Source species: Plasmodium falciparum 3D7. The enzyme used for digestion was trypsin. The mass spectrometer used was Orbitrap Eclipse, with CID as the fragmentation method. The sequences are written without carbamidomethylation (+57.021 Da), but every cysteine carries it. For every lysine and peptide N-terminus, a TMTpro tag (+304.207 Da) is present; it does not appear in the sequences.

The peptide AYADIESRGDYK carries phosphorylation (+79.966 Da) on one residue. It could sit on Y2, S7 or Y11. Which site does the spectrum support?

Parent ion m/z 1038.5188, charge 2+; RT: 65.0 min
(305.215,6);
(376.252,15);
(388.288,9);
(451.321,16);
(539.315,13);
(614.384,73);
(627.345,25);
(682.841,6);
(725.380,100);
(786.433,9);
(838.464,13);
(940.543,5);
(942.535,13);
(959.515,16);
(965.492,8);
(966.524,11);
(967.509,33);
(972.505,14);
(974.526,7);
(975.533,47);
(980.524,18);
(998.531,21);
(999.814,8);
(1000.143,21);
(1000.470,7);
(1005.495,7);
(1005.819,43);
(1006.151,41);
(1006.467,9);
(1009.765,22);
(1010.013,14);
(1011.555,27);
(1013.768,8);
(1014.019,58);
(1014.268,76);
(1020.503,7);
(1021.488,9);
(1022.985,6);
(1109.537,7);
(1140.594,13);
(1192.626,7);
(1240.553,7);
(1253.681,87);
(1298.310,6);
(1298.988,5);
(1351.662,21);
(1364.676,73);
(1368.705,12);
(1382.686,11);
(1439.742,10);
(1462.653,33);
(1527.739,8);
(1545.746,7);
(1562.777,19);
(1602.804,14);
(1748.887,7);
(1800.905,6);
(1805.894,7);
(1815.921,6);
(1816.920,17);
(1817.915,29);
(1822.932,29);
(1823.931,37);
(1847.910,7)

The site is S7: AYADIES(ph)RGDYK. On the basis of y2 at 614.384, y5 at 942.535 and b10 at 1462.653, the site that fits is S7, not Y11. Evidence: b4 at 725.380, b6 at 967.509 and y8 at 1351.662. Fits S7. Does not fit Y2.

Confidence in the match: firm
Labelled peaks:
tag ion: 305.215
b1: 376.252
y1: 451.321
b2: 539.315
y2: 614.384
y8-H3PO4^2: 627.345
b10-H3PO4^2: 682.841
b4: 725.380
y4: 786.433
b5: 838.464
y5: 942.535
b6: 967.509
y6-H3PO4: 1011.555
y6: 1109.537
y7-H3PO4: 1140.594
b8-H3PO4: 1192.626
y8-H3PO4: 1253.681
y8: 1351.662
b10-H3PO4: 1364.676
y9-H3PO4: 1368.705
y10-H3PO4: 1439.742
b10: 1462.653
b11-H3PO4: 1527.739
y11-H3PO4: 1602.804